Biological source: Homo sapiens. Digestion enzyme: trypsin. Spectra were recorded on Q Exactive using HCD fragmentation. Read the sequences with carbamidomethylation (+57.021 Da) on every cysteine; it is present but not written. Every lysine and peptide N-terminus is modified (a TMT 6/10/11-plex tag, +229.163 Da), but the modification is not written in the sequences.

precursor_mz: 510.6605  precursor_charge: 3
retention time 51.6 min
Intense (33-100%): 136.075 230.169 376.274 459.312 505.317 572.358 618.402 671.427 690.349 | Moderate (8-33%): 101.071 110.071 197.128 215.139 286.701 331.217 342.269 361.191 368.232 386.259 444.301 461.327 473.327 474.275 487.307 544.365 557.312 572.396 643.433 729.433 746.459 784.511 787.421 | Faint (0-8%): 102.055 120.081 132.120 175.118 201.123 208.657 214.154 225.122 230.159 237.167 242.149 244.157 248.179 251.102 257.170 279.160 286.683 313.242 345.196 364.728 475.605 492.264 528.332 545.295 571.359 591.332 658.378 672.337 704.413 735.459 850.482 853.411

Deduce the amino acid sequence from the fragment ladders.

Given a precursor m/z of 510.6605 and a charge of 3+, the neutral mass equals 1528.960 Da.

The y ladder begins at 19.018 (water plus a proton) and is read from the C-terminus:
y1 376.274: +357.256 = K(+229.16)
y2 505.317: +129.043 = E
y3 618.402: +113.085 = L/I
y4 746.459: +128.057 = Q
From the end of the y ladder to the whole peptide (MH+): 783.51 = residues left unassigned

b series from the N-terminal end, starting value H+ (1.007):
b1 331.217: +330.210 = T with the terminal +229.16
b2 444.301: +113.084 = L/I
b3 572.358: +128.057 = Q
b4 671.427: +99.069 = V
b5 784.511: +113.084 = L/I

The peptide that matches is TIQVLQIEK, with a calculated mass of 1528.959 Da. Telling L from I takes more than these masses.

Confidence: confident, 99%
Assignments: 101.071 -> immonium Q; 102.055 -> immonium E; 230.169 -> tag ion; 244.157 -> y2-H2O^2; 331.217 -> b1; 364.728 -> y4-H2O^2; 376.274 -> y1; 444.301 -> b2; 487.307 -> y2-H2O; 505.317 -> y2; 544.365 -> a3; 572.358 -> b3; 618.402 -> y3; 643.433 -> a4; 671.427 -> b4; 729.433 -> y4-NH3; 746.459 -> y4; 784.511 -> b5